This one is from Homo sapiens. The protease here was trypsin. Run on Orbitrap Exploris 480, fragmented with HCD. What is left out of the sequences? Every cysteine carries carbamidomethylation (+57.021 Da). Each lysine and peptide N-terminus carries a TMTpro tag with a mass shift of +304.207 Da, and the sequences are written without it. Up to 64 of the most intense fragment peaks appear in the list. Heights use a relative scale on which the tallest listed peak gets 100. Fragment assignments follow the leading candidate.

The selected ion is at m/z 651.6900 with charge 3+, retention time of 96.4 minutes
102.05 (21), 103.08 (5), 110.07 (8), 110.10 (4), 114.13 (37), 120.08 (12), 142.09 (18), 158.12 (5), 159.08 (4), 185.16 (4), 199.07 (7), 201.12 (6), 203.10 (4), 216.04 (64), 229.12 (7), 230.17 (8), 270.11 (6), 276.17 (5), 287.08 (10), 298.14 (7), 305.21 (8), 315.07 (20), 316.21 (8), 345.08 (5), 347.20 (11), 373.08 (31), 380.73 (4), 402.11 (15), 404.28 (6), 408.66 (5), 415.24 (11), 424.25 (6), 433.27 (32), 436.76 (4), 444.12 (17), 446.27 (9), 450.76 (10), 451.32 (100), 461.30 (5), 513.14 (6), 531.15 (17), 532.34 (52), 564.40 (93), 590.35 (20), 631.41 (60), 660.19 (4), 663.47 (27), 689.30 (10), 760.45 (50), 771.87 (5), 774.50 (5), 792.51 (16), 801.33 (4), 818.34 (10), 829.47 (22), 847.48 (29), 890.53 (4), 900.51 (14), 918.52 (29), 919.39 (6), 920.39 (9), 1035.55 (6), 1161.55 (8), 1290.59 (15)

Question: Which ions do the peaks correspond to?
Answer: 451.32 [y1] | 564.40 [y2] | 663.47 [y3] | 792.51 [y4] | 1035.55 [y5] | 433.27 [b1] | 532.34 [b2] | 631.41 [b3] | 760.45 [b4] | 847.48 [b5] | 918.52 [b6] | 1161.55 [b7] | 1290.59 [b8] | 774.50 [y4-H2O] | 829.47 [b5-H2O] | 900.51 [b6-H2O] | 890.53 [a6] | 159.08 [internal SA] | 201.12 [internal VE-CO] | 229.12 [internal VE] | 287.08 [internal AY[Phospho]-CO] | 315.07 [internal AY[Phospho]] | 345.08 [internal Y[Phospho]E-CO] | 373.08 [internal Y[Phospho]E] | 402.11 [internal SAY[Phospho]] | 444.12 [internal AY[Phospho]E] | 531.15 [internal ESAY[Phospho]] | 102.05 [E immonium] | 216.04 [Y(ph) immonium] | 305.21 [cleaved tag]

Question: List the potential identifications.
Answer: QVVESAY[Phospho]EVIK
Confidence: 0.99

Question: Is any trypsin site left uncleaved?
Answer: The peptide contains none.